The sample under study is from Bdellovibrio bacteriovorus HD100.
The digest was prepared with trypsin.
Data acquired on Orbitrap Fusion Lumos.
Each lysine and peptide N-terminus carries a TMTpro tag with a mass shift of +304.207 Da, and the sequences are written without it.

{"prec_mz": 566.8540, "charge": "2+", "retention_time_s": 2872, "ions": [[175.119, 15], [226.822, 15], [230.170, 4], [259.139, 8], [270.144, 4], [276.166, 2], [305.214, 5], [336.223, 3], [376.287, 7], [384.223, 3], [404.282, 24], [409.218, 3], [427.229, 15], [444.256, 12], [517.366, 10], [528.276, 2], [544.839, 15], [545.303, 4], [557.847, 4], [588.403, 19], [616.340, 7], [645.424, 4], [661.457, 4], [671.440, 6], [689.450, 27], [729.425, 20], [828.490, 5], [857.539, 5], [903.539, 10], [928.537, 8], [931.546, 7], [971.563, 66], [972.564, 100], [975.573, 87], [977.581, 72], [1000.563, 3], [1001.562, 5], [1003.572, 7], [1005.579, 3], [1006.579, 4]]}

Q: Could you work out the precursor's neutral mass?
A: From (m/z − 1.00728) × 2 we get 1131.693 Da.

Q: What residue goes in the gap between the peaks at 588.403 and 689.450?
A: The spacing of 101.047 matches threonine (T), whose residue mass is 101.048.

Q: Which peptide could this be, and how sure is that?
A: VLATPATR - firm

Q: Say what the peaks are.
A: 175.119 y1, 259.139 y2-NH3, 270.144 int. ATP, 276.166 y2, 305.214 intact tag, 376.287 a1, 404.282 b1, 427.229 y4-NH3, 444.256 y4, 517.366 b2, 528.276 y5-NH3, 545.303 y5, 557.847 prec-H2O++, 588.403 b3, 616.340 y6, 661.457 a4, 671.440 b4-H2O, 689.450 b4, 729.425 y7, 857.539 b6